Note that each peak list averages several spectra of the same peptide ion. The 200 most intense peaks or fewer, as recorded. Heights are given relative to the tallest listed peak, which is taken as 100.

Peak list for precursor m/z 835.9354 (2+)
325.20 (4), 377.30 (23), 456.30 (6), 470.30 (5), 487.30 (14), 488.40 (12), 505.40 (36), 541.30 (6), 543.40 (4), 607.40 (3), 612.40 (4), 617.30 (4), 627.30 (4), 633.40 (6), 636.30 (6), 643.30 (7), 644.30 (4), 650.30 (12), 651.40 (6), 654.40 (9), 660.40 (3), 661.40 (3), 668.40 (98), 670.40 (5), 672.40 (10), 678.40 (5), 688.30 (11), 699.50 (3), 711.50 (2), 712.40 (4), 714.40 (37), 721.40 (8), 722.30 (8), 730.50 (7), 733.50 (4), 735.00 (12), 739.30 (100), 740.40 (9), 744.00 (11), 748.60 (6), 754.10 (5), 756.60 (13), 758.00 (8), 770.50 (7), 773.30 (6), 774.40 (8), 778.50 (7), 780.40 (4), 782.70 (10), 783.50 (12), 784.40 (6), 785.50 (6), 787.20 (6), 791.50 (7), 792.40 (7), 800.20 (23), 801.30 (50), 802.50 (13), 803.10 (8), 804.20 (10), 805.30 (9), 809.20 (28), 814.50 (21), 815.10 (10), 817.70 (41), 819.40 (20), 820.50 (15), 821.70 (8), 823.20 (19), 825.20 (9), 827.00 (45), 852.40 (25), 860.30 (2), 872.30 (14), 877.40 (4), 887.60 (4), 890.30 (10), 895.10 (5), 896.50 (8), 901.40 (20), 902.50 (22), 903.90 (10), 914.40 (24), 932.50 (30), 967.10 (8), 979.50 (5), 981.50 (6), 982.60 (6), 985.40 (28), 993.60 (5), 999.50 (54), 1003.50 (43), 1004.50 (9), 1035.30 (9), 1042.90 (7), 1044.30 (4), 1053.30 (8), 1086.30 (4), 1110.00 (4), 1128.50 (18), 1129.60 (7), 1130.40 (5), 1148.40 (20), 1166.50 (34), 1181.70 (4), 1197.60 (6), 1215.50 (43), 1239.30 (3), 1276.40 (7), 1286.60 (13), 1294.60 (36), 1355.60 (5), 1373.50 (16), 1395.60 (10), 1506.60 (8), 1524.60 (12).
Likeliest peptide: LALSASEFLAYQTEK
Confidence in the match: very high
Chemical formula: C76H119N17O25 | Matched intensity: 54% | Cleavages seen: 13 of 14 | Residues whose order the peaks leave open: L1-A2
Matched peaks: y6 (739.30); y5 (668.40); y8 (999.50); b8-H2O (801.30); precursor-H2O++ (827.00); b10 (1003.50); y10 (1215.50); y4 (505.40); b12 (1294.60); b11 (1166.50); b9 (932.50); y7 (852.40); b9-H2O (914.40); y3 (377.30); b8 (819.40); y9 (1128.50); y12 (1373.50); y4-H2O (487.30); y11 (1286.60); y5-H2O (650.30); y13-H2O++ (735.00); b14 (1524.60); y13++ (744.00); b7 (672.40); b13 (1395.60); y6 iso1 (740.40); b7-H2O (654.40); b10 iso1 (1004.50); y6-H2O (721.40); y9 iso1 (1129.60); y8-H2O (981.50); b5 (456.30); y10-H2O (1197.60); y5-H2O iso1 (651.40); y12-H2O (1355.60); b6 (543.40)

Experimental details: The sample under study is from Schizosaccharomyces pombe. MS2 fragmentation method: CID. MS2 resolution: low (0.5 m/z tolerance).